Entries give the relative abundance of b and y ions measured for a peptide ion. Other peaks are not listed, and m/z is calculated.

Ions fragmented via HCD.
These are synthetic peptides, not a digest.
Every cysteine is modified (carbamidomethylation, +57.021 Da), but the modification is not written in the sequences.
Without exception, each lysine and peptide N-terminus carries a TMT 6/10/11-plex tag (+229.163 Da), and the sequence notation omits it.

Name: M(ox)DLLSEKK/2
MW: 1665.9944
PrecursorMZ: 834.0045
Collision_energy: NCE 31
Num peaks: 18
376.276 54 y1
377.206 21 b1
475.308 8 y4++
492.233 62 b2
531.850 9 y5++
588.392 100 y6++
605.317 27 b3
645.905 19 y7++
646.370 15 b7++
718.401 30 b4
733.534 57 y2
805.433 15 b5
862.576 22 y3
934.475 21 b6
949.608 78 y4
1062.692 43 y5
1175.776 83 y6
1290.803 38 y7

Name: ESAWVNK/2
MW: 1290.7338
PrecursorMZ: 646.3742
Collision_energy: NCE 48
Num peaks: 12
359.213 62 b1
376.276 35 y1
446.245 83 b2
490.319 41 y2
517.282 100 b3
589.387 21 y3
703.361 47 b4
775.466 10 y4
802.430 12 b5
846.503 3 y5
916.473 5 b6
933.536 5 y6

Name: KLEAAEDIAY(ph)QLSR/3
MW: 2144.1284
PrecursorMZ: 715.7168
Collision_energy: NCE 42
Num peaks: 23
175.119 39 y1
262.151 16 y2
294.218 16 b1++
350.760 12 b2++
375.235 7 y3
415.281 57 b3++
450.800 28 b4++
486.318 15 b5++
503.294 6 y4
550.839 11 b6++
587.428 7 b1
608.353 100 b7++
664.895 19 b8++
700.414 16 b9++
746.323 6 y5
817.360 13 y6
829.555 5 b3
900.592 4 b4
930.444 15 y7
986.016 3 b13++
1045.471 6 y8
1215.698 4 b7
1316.588 4 y11